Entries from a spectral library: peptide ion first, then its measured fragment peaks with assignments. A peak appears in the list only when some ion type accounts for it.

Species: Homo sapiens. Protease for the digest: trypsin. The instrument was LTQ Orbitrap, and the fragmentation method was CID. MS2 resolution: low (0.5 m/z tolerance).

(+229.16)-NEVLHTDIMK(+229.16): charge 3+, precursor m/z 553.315
376.21	16	y1
411.77	12	b5(2+)
462.23	9	b6(2+)
507.18	20	y2
519.67	23	b7(2+)
547.38	100	prec-H2O(3+)
572.37	4	b3
576.28	12	b8(2+)
620.28	10	y3
641.78	6	b9(2+)
685.33	16	b4
686.38	5	b4 isotope
735.30	9	y4
736.35	5	y4 isotope
836.34	9	y5
837.38	6	y5 isotope
Est. probability: 99%

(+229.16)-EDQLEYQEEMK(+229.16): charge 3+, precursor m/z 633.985
376.25	100	y1
377.21	12	y1 isotope
383.16	7	y4(2+)
422.56	8	b5(2+)
438.31	7	y5-H2O(2+)
447.28	9	y5(2+)
504.32	35	b6(2+)
507.27	87	y2
508.38	12	y2 isotope
520.24	9	y6-NH3(2+) or y6-H2O(2+)
528.73	13	y6(2+)
568.45	11	b7(2+)
602.23	7	b3
697.81	81	b9(2+)
715.26	13	b4
747.36	6	y4-H2O
762.71	46	b10(2+)
765.29	25	y4
766.20	5	y4 isotope
844.42	95	b5
845.53	28	b5 isotope
1007.44	27	b6
1008.46	18	b6 isotope
1135.56	25	b7
1136.61	11	b7 isotope
Est. probability: 99%

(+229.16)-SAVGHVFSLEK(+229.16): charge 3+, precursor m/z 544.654
341.21	79	b5(2+)
376.38	54	y1
390.75	95	b6(2+)
464.42	72	b7(2+)
498.82	49	b8-H2O(2+)
505.33	45	y2
506.46	5	y2 isotope
507.68	30	b8(2+)
538.57	100	prec-H2O(3+)
555.32	11	b9-H2O(2+)
618.25	22	y3
619.62	12	b10-H2O(2+)
628.72	68	b10(2+)
681.22	17	b5
682.11	5	b5 isotope
705.42	42	y4
706.53	5	y4 isotope
852.37	36	y5
853.42	10	y5 isotope
927.44	11	b7
928.39	7	b7 isotope
951.56	4	y6
Est. probability: 99%

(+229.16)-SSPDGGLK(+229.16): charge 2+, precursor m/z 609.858
289.16	7	a1
317.15	19	b1
376.26	27	y1 or a2
386.23	7	b2-H2O
404.14	30	b2
405.23	5	b2 isotope
489.33	4	y2
546.31	4	y3
600.96	51	prec-H2O(2+)
603.41	100	y4
616.37	63	b4
815.36	40	y6
816.29	12	y6 isotope
843.30	11	b7
902.52	17	y7
903.46	5	y7 isotope
Est. probability: 99%